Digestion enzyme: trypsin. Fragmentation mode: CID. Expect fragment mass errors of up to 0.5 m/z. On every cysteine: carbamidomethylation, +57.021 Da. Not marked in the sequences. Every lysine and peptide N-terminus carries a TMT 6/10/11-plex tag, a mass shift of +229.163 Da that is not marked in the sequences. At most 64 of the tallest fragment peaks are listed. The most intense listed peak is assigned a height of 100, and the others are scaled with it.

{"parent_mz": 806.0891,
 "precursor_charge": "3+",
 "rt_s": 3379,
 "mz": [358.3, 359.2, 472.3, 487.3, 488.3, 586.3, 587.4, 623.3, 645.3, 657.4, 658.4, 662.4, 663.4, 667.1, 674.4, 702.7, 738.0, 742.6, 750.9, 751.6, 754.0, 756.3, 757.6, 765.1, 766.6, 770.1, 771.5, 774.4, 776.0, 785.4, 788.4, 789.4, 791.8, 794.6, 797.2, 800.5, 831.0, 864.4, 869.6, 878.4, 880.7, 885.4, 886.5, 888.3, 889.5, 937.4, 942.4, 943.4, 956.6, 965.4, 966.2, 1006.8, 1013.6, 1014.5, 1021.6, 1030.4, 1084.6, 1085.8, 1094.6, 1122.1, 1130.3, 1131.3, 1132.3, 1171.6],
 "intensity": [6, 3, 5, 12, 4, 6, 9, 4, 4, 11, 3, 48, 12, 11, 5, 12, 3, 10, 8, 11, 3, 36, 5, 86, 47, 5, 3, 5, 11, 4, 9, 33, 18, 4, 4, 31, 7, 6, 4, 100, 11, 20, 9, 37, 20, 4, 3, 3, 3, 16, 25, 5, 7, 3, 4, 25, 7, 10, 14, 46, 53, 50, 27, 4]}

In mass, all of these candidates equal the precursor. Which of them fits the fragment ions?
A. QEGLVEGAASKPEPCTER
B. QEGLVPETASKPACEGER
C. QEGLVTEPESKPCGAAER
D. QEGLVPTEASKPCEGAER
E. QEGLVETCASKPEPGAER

A.

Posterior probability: 99%
What each peak is: 358.3: b1 | 487.3: b2 | 488.3: b2 isotope | 586.3: b10++ | 587.4: y14+++ | 645.3: y5-NH3 | 657.4: b4 | 658.4: b4 isotope | 662.4: y5 | 663.4: y5 isotope | 667.1: y9++ | 702.7: y10++ | 738.0: y11++ | 756.3: b5 or b11-H2O++ | 765.1: b11++ | 766.6: y12++ | 774.4: y6-NH3 | 800.5: precursor-H2O+++ | 831.0: y13++ | 878.4: b13++ | 880.7: y14++ | 885.4: b6 | 886.5: b6 isotope | 888.3: y7 | 942.4: b7 | 965.4: y16++ | 1006.8: b15++ | 1013.6: b8 | 1014.5: b8 isotope | 1030.4: y17++ | 1084.6: b9 | 1171.6: b10